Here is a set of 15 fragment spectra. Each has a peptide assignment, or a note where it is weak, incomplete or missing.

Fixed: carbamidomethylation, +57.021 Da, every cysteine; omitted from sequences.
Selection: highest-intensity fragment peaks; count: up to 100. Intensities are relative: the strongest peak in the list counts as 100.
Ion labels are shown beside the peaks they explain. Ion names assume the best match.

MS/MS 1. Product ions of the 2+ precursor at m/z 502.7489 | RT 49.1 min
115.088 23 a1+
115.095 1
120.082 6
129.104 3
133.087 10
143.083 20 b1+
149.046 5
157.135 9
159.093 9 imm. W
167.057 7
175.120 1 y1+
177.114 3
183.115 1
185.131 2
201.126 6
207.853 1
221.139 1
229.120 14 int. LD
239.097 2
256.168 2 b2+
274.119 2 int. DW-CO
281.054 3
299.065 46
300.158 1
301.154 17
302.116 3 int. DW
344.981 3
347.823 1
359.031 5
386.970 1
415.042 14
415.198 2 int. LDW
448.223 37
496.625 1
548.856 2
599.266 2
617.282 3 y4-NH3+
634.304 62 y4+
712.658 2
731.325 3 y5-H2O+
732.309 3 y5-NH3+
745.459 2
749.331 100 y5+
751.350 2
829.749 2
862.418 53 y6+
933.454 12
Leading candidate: [Carbamyl]-VLDWICR
Estimated confidence: favoured, 65%
Other candidates: none
Precursor neutral mass: 1003.483 Da

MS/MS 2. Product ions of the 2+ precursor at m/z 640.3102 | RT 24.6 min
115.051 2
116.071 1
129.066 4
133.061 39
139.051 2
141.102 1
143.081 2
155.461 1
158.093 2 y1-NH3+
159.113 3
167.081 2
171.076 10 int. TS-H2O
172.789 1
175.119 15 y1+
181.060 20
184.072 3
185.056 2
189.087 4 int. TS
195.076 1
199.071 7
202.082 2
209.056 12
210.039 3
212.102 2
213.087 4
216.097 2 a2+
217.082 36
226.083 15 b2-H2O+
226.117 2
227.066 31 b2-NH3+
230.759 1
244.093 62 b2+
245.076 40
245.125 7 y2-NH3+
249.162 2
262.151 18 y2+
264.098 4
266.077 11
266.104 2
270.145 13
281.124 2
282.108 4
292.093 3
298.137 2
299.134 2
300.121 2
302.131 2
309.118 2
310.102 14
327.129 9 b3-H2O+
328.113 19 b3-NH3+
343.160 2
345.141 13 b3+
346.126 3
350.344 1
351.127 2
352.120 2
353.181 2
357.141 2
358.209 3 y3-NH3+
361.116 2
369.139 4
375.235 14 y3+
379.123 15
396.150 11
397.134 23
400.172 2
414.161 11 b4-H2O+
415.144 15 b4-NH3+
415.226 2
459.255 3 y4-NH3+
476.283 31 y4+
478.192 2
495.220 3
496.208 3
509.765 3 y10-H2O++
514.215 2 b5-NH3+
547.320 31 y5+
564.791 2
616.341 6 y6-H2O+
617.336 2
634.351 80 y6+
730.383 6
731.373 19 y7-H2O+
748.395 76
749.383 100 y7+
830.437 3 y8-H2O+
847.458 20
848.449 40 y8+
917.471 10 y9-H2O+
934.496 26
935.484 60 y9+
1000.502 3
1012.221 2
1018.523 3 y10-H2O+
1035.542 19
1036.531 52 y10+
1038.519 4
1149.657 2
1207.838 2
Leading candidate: DQTSVN[Deamidated]SATLSR
Estimated confidence: secure, 98%
Other candidates: none
PTMs: deamidation on N6; Share of listed intensity explained: 58%; Protein's organism: Homo sapiens; Precursor neutral mass: 1278.606 Da; Order not shown by the fragments: D1-Q2

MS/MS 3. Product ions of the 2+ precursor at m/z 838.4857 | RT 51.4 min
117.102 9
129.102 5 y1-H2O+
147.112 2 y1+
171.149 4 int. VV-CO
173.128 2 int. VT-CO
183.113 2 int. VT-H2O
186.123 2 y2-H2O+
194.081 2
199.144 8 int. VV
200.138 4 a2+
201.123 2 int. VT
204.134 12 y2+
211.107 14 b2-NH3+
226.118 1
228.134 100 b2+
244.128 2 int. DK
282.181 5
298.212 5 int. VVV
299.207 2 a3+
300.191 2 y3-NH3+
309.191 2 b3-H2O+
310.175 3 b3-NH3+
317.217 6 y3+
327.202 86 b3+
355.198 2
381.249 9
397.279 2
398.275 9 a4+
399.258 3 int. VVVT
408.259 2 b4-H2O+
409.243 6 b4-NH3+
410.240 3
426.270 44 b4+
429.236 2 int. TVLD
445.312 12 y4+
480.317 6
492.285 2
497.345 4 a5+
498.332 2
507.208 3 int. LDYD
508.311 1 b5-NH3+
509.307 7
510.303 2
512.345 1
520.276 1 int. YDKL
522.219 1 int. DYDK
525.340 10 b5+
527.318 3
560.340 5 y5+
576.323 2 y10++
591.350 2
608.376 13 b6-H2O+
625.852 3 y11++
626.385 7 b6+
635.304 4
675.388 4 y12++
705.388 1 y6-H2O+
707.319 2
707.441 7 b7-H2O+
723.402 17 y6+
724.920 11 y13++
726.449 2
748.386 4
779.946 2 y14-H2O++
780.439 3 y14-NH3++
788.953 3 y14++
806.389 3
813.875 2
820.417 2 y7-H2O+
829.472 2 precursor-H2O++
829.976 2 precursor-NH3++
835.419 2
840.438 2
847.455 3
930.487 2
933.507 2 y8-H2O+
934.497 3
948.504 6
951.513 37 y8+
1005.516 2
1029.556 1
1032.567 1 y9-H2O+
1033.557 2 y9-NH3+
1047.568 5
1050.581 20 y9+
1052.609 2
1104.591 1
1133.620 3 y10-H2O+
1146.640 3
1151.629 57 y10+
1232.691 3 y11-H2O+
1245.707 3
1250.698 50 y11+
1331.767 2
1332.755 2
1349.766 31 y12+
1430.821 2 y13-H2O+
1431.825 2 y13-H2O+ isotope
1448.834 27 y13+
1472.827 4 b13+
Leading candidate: VQVVVTVLDYDKLGK
Estimated confidence: uncertain, 50%
Other candidates: VQVVVTVLDYDKIGK - uncertain, 50%
Precursor neutral mass: 1674.957 Da

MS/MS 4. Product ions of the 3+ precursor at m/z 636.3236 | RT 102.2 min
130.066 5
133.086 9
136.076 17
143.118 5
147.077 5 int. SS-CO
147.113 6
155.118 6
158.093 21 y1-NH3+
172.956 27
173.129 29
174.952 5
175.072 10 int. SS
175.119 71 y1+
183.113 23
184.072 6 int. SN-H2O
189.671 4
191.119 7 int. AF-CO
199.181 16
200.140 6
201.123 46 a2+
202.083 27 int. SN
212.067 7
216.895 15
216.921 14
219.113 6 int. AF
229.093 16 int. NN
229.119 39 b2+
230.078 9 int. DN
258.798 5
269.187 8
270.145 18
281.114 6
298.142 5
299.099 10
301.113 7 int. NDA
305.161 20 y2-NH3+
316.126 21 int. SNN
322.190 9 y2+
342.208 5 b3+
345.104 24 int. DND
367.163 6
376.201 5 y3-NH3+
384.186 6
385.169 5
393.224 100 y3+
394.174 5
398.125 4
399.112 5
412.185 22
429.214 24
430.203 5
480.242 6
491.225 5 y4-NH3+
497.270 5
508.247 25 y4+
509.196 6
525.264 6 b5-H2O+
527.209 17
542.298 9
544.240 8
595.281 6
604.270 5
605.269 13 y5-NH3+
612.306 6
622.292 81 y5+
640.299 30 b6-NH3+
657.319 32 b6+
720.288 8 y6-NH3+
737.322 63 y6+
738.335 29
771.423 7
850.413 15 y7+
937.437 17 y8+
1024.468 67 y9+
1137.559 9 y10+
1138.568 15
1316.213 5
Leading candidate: IDLSNNLISSIDNDAFR
Estimated confidence: secure, 99%
Other candidates: none
PTMs: none; Share of listed intensity explained: 65%; Protein's organism: Homo sapiens; Precursor neutral mass: 1905.949 Da; Order not shown by the fragments: I1-D2, S4-N6

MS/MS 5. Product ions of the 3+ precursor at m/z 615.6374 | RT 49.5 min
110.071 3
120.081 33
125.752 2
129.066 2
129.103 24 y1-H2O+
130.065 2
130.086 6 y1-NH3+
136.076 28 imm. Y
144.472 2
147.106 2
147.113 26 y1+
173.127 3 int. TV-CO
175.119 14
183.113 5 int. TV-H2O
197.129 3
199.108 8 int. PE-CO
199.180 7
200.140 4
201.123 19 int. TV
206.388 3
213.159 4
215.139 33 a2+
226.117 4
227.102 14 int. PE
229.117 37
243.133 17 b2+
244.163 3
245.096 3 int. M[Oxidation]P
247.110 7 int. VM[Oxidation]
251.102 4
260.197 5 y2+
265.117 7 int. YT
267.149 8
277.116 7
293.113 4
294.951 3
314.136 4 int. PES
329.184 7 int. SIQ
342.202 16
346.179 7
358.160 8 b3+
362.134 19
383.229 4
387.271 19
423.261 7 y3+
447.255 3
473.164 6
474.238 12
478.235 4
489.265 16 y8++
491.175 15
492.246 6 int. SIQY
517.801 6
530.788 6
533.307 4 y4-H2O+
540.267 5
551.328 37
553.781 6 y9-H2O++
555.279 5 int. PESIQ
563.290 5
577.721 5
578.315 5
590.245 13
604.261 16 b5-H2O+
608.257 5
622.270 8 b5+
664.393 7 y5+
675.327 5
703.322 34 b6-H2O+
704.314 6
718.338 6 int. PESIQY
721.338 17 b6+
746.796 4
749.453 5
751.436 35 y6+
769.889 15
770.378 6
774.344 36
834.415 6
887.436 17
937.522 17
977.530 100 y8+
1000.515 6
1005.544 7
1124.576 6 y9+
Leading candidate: IEDYTVM[Oxidation]PESIQYIK
Estimated confidence: secure, 99%
Other candidates: none
PTMs: oxidation on M7; Share of listed intensity explained: 51%; Protein's organism: Homo sapiens; Precursor neutral mass: 1843.890 Da; Order not shown by the fragments: I1-E2, Y4-T5, P8-E9, I11-Q12

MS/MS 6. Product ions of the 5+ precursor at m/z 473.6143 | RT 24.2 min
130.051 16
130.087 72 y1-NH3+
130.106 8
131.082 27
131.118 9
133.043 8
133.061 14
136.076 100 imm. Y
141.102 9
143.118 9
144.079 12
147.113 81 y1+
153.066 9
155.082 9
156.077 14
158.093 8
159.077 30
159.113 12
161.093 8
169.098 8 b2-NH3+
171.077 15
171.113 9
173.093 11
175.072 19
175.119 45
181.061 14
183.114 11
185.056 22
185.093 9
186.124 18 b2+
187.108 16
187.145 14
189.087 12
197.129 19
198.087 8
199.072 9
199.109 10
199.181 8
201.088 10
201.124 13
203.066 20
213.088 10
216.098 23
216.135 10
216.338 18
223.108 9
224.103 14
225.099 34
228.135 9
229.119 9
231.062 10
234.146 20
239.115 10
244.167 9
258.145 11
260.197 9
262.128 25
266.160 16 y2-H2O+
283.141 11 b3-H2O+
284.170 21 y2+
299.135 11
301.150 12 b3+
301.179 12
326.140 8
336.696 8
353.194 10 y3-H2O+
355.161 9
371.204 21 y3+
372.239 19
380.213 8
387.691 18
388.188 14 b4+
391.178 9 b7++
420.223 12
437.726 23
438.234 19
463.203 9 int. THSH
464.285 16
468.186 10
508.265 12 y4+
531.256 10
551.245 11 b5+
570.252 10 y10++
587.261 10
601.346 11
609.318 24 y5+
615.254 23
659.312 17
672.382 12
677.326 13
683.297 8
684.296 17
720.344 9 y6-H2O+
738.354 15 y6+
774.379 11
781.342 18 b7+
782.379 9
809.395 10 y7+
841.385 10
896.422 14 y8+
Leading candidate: GKDSYETSQLDDQSAETHSHK via the M+1 peak
Estimated confidence: probable, 90%
Other candidates: none
PTMs: none; Share of listed intensity explained: 33%; Protein's organism: Homo sapiens; Precursor neutral mass: 2363.035 Da (M+1 peak); Order not shown by the fragments: G1-K2, E6-T7, S8-D11, D12-Q13

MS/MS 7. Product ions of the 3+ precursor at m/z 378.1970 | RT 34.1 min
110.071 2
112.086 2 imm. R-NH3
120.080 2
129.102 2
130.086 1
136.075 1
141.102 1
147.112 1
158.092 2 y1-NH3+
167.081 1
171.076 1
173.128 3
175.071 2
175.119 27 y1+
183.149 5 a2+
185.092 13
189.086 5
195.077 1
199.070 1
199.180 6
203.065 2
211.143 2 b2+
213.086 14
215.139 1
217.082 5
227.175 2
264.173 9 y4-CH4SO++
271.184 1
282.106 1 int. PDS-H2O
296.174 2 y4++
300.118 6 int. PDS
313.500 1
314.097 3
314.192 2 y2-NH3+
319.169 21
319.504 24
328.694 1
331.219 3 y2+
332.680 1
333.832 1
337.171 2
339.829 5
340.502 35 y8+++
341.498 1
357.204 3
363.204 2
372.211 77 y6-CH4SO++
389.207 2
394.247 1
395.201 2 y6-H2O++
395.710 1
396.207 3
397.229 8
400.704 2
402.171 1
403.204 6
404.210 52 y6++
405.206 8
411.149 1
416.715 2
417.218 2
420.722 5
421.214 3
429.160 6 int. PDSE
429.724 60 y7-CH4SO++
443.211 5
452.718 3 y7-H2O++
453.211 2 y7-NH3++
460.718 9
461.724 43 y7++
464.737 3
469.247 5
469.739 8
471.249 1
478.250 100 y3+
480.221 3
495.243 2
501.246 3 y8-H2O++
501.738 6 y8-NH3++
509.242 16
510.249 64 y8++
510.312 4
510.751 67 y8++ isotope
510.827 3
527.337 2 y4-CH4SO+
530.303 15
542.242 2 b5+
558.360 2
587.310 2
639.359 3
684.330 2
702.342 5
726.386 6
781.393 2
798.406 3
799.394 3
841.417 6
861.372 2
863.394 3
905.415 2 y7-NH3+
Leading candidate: LPDSELM[Oxidation]RR
Estimated confidence: secure, 99%
Other candidates: none
PTMs: oxidation on M7; Share of listed intensity explained: 67%; Protein's organism: Homo sapiens; Precursor neutral mass: 1131.569 Da; Order not shown by the fragments: S4-E5

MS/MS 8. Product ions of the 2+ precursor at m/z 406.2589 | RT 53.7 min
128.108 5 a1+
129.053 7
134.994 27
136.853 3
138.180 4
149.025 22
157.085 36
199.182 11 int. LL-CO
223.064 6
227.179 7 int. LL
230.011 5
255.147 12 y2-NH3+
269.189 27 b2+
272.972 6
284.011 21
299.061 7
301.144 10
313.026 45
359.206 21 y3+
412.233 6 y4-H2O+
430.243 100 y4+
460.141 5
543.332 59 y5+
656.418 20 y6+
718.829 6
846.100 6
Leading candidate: [Acetyl]-LLLASPR
Estimated confidence: secure, 99%
Other candidates: none
PTMs: acetylation on the N-terminus; Share of listed intensity explained: 55%; Precursor neutral mass: 810.503 Da; Order not shown by the fragments: S5-R7

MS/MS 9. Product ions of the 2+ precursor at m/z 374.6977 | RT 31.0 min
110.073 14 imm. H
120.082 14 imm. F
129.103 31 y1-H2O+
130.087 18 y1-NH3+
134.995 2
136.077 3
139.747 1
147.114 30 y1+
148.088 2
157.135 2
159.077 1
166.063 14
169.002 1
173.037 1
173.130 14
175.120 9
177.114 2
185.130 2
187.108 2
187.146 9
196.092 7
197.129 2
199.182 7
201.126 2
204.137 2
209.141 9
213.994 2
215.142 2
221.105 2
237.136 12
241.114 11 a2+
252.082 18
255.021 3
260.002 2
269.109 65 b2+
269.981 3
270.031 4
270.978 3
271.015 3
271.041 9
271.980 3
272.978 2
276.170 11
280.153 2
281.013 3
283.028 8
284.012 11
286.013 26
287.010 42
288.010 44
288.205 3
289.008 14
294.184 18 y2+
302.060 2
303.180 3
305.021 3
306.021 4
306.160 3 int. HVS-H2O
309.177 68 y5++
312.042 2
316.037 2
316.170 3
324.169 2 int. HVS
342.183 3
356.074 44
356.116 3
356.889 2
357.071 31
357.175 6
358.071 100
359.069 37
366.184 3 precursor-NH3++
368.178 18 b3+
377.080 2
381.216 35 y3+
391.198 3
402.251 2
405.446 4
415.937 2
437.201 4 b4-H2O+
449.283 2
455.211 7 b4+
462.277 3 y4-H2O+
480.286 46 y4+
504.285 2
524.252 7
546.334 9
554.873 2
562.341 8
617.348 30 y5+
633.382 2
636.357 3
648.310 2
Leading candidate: MHVSFK
Estimated confidence: secure, 98%
Other candidates: none
PTMs: none; Share of listed intensity explained: 40%; Protein's organism: Homo sapiens; Precursor neutral mass: 747.381 Da; Order not shown by the fragments: none

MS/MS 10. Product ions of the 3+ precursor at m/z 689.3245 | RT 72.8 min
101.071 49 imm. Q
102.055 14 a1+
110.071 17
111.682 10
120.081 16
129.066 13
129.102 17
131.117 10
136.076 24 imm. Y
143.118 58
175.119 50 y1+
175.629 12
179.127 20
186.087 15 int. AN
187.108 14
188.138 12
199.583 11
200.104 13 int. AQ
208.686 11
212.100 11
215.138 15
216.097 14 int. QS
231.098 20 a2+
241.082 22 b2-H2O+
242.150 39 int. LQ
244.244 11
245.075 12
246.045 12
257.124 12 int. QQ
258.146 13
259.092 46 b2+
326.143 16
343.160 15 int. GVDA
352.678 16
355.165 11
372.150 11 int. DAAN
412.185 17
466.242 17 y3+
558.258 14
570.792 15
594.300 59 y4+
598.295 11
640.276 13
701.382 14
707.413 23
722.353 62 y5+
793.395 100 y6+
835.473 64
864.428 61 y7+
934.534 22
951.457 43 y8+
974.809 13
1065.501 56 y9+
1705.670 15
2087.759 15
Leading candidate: EELQSGVDAANSAAQQYQR via the M+1 peak
Estimated confidence: probable, 90%
Other candidates: none
PTMs: none; Share of listed intensity explained: 56%; Protein's organism: Homo sapiens; Precursor neutral mass: 2064.952 Da (M+1 peak); Order not shown by the fragments: L3-A10, Y17-Q18

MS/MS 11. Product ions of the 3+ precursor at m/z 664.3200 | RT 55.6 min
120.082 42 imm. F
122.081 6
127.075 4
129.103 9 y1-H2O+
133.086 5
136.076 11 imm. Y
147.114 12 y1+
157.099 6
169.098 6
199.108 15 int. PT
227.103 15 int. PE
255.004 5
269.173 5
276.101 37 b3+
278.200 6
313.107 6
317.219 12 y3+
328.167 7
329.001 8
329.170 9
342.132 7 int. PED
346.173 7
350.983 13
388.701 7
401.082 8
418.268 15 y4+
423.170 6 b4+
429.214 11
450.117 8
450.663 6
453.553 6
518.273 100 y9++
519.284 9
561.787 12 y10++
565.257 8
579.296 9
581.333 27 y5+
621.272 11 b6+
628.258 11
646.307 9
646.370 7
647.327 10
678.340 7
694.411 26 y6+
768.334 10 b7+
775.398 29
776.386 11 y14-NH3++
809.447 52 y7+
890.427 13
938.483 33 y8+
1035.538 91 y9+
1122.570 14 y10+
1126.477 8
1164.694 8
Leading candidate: GAM[Oxidation]FPTFTSPEDLYTGIK
Estimated confidence: probable, 90%
Other candidates: none
PTMs: oxidation on M3; Share of listed intensity explained: 68%; Protein's organism: Homo sapiens; Precursor neutral mass: 1989.938 Da; Order not shown by the fragments: G1-M3, P5-T6, G16-I17

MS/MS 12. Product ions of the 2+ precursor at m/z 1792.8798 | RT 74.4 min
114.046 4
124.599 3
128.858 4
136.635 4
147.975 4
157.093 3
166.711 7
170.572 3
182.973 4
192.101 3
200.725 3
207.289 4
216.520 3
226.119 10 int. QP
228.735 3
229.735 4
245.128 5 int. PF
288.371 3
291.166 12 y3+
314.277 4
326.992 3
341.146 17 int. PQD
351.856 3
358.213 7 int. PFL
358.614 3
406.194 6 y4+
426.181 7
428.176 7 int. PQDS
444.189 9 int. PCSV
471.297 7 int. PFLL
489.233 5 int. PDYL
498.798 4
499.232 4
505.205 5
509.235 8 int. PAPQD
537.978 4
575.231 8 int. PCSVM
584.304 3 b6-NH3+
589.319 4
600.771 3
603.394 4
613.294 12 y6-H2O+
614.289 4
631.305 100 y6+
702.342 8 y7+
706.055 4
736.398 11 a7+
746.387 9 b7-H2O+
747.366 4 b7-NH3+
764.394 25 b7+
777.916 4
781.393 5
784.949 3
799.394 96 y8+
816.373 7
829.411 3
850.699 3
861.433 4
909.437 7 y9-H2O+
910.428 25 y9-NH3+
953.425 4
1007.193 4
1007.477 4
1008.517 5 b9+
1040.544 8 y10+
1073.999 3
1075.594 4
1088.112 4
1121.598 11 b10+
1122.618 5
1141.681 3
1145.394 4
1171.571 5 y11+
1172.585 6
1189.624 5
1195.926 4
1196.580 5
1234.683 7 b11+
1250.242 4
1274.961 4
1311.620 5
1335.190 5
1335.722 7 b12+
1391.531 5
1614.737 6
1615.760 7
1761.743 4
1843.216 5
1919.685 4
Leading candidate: KLGSNTYPFLLTFPDYLPCSVMLQPAPQDSGK
Estimated confidence: probable, 90%
Other candidates: none
PTMs: only the fixed ones; Share of listed intensity explained: 64%; Protein's organism: Homo sapiens; Precursor neutral mass: 3583.745 Da; Order not shown by the fragments: K1-Y7, P8-F9, F13-V21, L23-Q24, P27-Q28, S30-K32

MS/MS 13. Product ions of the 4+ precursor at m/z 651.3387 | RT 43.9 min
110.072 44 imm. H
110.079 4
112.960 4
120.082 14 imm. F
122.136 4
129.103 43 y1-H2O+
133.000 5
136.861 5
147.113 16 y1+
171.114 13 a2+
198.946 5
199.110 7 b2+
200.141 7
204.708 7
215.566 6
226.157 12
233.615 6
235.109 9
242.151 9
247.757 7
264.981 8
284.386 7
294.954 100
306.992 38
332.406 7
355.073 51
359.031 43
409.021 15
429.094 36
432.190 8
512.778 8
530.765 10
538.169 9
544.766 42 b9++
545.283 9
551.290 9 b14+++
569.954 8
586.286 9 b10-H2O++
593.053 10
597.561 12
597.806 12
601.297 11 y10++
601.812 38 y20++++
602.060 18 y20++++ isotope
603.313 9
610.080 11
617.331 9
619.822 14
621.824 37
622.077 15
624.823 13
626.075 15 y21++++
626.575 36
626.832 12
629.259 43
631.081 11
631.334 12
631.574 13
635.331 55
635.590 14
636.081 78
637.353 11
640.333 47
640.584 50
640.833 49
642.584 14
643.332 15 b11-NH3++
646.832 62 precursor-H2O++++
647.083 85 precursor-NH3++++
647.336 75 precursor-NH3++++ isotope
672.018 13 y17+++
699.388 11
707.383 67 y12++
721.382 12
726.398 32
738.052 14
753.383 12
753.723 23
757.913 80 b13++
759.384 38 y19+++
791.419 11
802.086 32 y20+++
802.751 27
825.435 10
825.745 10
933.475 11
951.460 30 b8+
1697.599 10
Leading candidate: TPKDFFTNHTLVLHVARSEM[Oxidation]DK
Estimated confidence: probable, 90%
Other candidates: none
PTMs: oxidation on M20; Share of listed intensity explained: 39%; Protein's organism: Homo sapiens; Precursor neutral mass: 2601.326 Da; Order not shown by the fragments: D4-F5, F6-N8, L11-V12, V15-D21

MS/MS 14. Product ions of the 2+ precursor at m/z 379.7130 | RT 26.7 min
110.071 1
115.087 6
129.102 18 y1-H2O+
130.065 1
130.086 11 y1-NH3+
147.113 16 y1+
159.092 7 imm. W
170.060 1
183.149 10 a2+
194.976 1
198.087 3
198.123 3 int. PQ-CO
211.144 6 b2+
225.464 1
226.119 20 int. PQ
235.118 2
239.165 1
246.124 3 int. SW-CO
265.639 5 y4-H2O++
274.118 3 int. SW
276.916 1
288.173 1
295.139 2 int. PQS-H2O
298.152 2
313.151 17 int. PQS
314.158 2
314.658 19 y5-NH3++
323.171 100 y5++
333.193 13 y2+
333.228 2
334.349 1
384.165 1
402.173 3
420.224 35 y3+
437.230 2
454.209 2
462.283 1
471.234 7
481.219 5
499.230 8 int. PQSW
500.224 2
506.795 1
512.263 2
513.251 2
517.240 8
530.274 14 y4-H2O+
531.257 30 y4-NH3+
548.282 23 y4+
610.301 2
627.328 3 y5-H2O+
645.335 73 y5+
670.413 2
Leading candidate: LPQSWK
Estimated confidence: secure, 99%
Other candidates: none
PTMs: none; Share of listed intensity explained: 87%; Protein's organism: Homo sapiens; Precursor neutral mass: 757.411 Da; Order not shown by the fragments: none

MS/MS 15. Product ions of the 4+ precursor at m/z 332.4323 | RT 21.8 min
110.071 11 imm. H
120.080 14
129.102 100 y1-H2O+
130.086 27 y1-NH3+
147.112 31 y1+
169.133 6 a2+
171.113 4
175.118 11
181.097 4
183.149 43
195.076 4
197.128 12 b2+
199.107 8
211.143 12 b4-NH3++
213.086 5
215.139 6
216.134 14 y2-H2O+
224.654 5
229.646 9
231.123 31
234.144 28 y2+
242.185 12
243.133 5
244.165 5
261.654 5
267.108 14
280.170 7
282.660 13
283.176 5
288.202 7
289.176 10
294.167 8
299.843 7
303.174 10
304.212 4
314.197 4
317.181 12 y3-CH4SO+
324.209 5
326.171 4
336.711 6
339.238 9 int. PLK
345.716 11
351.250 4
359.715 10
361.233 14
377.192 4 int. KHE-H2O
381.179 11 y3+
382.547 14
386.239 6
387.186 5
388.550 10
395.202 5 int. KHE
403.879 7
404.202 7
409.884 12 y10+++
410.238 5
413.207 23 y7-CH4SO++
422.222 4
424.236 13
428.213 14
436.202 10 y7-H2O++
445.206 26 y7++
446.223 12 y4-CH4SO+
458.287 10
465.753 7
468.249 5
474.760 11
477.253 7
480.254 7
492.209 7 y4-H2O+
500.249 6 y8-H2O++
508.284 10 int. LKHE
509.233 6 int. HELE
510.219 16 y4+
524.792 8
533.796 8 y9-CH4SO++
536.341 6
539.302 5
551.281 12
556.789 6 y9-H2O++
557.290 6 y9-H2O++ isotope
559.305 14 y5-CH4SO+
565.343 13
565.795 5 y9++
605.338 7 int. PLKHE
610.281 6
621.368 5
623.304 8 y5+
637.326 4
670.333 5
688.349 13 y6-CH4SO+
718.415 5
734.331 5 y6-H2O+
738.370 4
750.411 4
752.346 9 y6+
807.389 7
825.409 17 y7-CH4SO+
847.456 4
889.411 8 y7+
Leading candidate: VPLKHELEM[Oxidation]SK
Estimated confidence: secure, 99%
Other candidates: none
PTMs: oxidation on M9; Share of listed intensity explained: 49%; Protein's organism: Homo sapiens; Precursor neutral mass: 1325.700 Da; Order not shown by the fragments: L3-K4

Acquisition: The specimen is from Homo sapiens. Digestion of the proteins employed trypsin. Fragment ions were generated by HCD.